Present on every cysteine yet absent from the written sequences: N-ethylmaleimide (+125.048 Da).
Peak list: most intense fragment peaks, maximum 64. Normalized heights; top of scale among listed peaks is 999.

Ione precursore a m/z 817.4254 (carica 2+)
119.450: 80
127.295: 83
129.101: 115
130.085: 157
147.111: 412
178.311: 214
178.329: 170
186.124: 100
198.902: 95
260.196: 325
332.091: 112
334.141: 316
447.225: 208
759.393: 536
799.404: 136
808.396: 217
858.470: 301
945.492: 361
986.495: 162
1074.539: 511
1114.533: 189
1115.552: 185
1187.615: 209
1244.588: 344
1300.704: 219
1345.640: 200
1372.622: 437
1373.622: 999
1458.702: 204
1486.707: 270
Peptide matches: {"SVM(ox)LLESPSNQTLAK": "probable, 90%"}
Mass error: -1.9 ppm
Intensity explained: 36%
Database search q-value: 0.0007
Order not fixed by the main ion series: S1-M3, P8-A14
Annotated peaks: 129.101 -> y1-H2O | 130.085 -> y1-NH3 | 147.111 -> y1 | 334.141 -> b3 | 447.225 -> b4 | 858.470 -> y8 | 945.492 -> y9 | 1074.539 -> y10 | 1187.615 -> y11 | 1300.704 -> y12

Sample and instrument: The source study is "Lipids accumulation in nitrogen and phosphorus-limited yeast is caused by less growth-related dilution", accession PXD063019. The study covers Yarrowia lipolytica and Rhodotorula toruloides. The sample: strain: IFO0880; material: cells; method: label-free data-dependent acquisition, Orbitrap Fusion Lumos. Enzyme used for proteolysis: trypsin. Peptides were fragmented with HCD.